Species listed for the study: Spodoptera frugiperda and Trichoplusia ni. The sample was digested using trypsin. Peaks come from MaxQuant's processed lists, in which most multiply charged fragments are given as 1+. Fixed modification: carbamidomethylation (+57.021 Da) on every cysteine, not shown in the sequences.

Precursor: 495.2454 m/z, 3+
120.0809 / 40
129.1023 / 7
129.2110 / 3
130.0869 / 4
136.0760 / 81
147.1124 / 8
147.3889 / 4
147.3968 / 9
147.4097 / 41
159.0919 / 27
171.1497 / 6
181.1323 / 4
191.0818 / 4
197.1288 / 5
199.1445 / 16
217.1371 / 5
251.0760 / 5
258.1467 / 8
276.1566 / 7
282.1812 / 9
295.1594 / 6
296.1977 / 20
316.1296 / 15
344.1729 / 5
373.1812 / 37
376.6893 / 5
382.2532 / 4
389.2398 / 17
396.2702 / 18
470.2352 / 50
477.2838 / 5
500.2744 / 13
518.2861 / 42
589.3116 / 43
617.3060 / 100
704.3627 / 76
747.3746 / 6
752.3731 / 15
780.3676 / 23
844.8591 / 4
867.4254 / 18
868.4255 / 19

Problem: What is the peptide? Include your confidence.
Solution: TRDPFYWELEK
Probability: 99%
Alternatives: none in contention

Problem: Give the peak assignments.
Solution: [(120.0809, "immonium F"), (129.1023, "y1-H2O"), (130.0869, "y1-NH3"), (136.0760, "immonium Y"), (147.1124, "y1"), (159.0919, "immonium W"), (258.1467, "y2-H2O"), (276.1566, "y2"), (316.1296, "internal WE"), (344.1729, "y5-NH3^2"), (373.1812, "b3"), (389.2398, "y3"), (470.2352, "b4"), (500.2744, "y4-H2O"), (518.2861, "y4"), (589.3116, "a5"), (617.3060, "b5"), (704.3627, "y5"), (752.3731, "a6"), (780.3676, "b6"), (867.4254, "y6"), (868.4255, "y6+i")]

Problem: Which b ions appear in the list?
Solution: b3, b4, b5 and b6.